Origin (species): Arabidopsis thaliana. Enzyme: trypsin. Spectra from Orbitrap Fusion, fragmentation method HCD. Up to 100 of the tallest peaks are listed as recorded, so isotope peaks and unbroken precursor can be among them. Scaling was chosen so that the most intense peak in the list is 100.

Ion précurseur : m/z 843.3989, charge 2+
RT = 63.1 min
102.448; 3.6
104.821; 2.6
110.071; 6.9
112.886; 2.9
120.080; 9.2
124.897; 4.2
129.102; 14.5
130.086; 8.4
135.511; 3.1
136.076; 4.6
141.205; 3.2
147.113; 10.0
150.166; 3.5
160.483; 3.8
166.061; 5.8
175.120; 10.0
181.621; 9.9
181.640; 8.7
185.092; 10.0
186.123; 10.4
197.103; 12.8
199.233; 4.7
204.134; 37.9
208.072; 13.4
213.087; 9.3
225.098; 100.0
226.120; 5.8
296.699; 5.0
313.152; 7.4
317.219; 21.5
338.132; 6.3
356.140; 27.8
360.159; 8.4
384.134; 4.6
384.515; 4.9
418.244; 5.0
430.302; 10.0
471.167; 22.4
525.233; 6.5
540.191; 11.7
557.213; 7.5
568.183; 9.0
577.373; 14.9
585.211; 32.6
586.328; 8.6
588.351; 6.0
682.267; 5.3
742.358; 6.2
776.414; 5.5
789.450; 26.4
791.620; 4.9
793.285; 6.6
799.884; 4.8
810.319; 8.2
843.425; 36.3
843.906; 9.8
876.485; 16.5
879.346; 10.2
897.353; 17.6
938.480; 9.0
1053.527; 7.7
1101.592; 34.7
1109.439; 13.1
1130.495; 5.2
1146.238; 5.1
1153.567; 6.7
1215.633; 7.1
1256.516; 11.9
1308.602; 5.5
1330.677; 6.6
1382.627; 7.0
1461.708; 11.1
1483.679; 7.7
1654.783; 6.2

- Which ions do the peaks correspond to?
  110.071: Imm-H, 120.080: Imm-F, 129.102: y1-H2O, 130.086: y1-NH3, 147.113: y1, 185.092: int(SP), 186.123: y2-H2O, 197.103: a2, 204.134: y2, 213.087: int(PD), 225.098: b2, 226.120: int(PQ), 313.152: int(PQS), 317.219: y3, 338.132: b3-H2O, 356.140: b3, 384.134: int(HMD), 430.302: y4, 471.167: b4, 525.233: int(PQSPD), 557.213: a5, 568.183: b5-NH3, 577.373: y5, 585.211: b5, 586.328: int(PDFLL), 682.267: b6, 789.450: y7, 793.285: b7-NH3, 799.884: y14++, 810.319: b7, 876.485: y8, 879.346: b8-H2O, 897.353: b8, 1101.592: y10, 1109.439: b10, 1215.633: y11, 1256.516: b11, 1330.677: y12, 1461.708: y13

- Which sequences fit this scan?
  SHMDNPQSPDFLLGK
Posterior probability: 99%